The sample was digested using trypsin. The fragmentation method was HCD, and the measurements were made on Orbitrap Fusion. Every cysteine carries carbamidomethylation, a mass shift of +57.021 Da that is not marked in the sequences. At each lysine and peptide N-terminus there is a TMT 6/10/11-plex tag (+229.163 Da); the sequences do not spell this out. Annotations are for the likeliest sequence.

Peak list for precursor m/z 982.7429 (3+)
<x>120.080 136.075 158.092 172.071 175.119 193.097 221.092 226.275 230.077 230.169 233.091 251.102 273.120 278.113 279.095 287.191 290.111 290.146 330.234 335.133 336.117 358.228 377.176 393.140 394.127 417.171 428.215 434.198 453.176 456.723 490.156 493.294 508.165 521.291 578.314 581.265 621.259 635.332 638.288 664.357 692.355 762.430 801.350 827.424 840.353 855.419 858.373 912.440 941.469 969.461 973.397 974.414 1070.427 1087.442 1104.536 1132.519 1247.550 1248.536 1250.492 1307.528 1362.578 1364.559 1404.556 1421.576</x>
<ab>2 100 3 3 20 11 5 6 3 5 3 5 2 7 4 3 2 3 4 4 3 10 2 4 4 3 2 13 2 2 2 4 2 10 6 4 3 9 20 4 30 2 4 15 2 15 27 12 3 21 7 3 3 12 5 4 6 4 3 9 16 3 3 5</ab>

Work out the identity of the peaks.
120.080 imm. F | 136.075 imm. Y | 158.092 y1-NH3 | 172.071 NG internal | 175.119 y1 | 193.097 YG-CO internal | 221.092 YG internal | 230.077 ND internal | 230.169 intact tag | 251.102 YD-CO internal | 273.120 y2-NH3 | 278.113 YN internal | 279.095 YD internal | 287.191 b1 | 290.146 y2 | 330.234 a2 | 335.133 YNG internal | 336.117 GYD internal | 358.228 b2 | 377.176 y3 | 393.140 DYN internal | 394.127 YDD internal | 417.171 y4-NH3 | 434.198 y4 | 493.294 a3 | 508.165 DDYN internal | 521.291 b3 | 578.314 b4 | 581.265 y5 | 621.259 y6-NH3 | 635.332 b5 | 638.288 y6 | 664.357 a6 | 692.355 b6 | 801.350 y7 | 827.424 a7 | 855.419 b7 | 858.373 y8 | 912.440 b8 | 941.469 a9 | 969.461 b9 | 973.397 y9 | 1087.442 y10 | 1104.536 a10 | 1132.519 b10 | 1247.550 b11 | 1307.528 y12 | 1362.578 b12 | 1421.576 y13

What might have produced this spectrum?
GAYGGGYGGYDDYNGYNDGYGFGSDR [very strong]

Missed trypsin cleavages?
Count: 0.

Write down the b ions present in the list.
b1, b2, b3, b4, b5, b6, b7, b8, b9, b10, b11 and b12.

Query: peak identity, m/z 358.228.
m/z 358.228 is labelled b2, which refers to the first 2 residues (GA), charge 1+.

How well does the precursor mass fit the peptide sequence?
Referenced to the computed m/z of 982.7407, the error is +2.2 ppm.